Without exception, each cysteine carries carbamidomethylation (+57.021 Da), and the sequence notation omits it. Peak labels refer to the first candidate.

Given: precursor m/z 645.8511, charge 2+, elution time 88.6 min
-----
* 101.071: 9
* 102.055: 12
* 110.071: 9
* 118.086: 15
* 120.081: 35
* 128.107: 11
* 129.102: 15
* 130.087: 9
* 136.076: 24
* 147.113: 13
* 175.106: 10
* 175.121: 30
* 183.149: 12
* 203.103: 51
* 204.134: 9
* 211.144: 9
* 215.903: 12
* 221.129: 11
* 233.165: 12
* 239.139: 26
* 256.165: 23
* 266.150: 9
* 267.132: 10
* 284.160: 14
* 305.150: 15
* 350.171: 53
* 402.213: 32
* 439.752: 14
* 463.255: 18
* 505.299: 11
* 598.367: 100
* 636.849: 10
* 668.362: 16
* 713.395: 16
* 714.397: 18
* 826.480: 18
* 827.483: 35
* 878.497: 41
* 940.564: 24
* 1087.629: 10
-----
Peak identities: 147.113 -> y1 +K, 204.134 -> y2 +G, 505.299 -> y5 +TSL, 668.362 -> y6 +Y, 878.497 -> y8 +PI, 439.752 -> y8^2, 284.160 -> b2 +[+42.0106]-QL, 129.102 -> y1-18, 130.087 -> y1-17, 266.150 -> b2-18, 267.132 -> b2-17, 256.165 -> a2, 636.849 -> prec-18^2, 101.071 -> imm(Q), 102.055 -> imm(E), 136.076 -> imm(Y)
Plausible peptides:
1. [+42.0106]-QLEPIYTSLGK: likely
Precursor neutral mass: 1289.688 Da

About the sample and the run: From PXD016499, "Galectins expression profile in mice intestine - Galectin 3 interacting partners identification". Source organism: Mus musculus. Sample details: strain: C57BL/6; material: jejunum enterocytes. Enzyme used for proteolysis: trypsin. The spectra were recorded with HCD fragmentation.